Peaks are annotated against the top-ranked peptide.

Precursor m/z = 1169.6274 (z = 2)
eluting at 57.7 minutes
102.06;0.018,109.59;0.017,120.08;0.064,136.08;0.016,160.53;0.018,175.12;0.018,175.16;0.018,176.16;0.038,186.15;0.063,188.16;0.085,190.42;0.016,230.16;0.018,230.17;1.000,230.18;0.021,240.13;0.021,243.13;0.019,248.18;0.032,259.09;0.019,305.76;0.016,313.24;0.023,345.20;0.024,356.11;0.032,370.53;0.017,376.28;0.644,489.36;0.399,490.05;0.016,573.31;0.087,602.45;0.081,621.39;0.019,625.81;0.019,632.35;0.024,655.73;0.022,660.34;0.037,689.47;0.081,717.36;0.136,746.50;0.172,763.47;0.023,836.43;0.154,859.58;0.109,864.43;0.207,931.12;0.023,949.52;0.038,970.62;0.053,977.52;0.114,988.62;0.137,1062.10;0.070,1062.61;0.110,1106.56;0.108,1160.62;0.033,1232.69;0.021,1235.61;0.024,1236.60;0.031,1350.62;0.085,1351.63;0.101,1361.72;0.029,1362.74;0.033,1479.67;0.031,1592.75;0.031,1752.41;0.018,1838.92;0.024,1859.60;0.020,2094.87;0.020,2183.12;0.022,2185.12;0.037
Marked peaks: 102.06: immonium E; 120.08: immonium F; 230.17: cleaved tag; 243.13: int(IE); 259.09: int(EE); 345.20: b1+; 376.28: y1+; 489.36: y2+; 573.31: b2+; 602.45: y3+; 632.35: a3+; 660.34: b3+; 689.47: y4+; 717.36: b4+; 746.50: y5+; 836.43: a5+; 859.58: y6+; 864.43: b5+; 949.52: a6+; 970.62: y7-H2O+; 977.52: b6+; 988.62: y7+; 1106.56: b7+; 1160.62: prec-H2O++; 1232.69: y9+; 1235.61: b8+; 1236.60: b8+ M+1; 1350.62: b9+; 1351.63: b9+ M+1; 1361.72: y10+; 1362.74: y10+ M+1; 1479.67: b10+; 1592.75: b11+
Peptide: (+229.16)-DK(+100.02)SGFIEEDELGSILK(+229.16)
Reliability: very likely, 90%
Elemental formula: C98[13C]8H170N20[15N]2O36 | Matched intensity: 82% | Cleavages seen: 15 of 15 | From protein: Parvalbumin alpha (Pvalb, P32848) | Residues: 54-69 | Protein's organism: Mus musculus | Stretches of unproven order: none

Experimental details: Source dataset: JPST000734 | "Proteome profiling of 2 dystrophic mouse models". The sample was prepared from Mus musculus. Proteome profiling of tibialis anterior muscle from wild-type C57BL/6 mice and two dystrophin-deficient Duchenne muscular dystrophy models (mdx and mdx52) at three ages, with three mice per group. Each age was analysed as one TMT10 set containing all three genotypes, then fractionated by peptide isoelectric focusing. Sample details: strain: C57BL/6 background; material: tibialis anterior muscle; health: mixed: healthy and Duchenne muscular dystrophy models; time: 16 weeks of age; multiplexed genotypes: wild type, mdx, mdx52 (3 mice each); fraction: IEF fraction 03. Digestion: trypsin. Mass spectrometer: Q Exactive. Fragmentation method: HCD.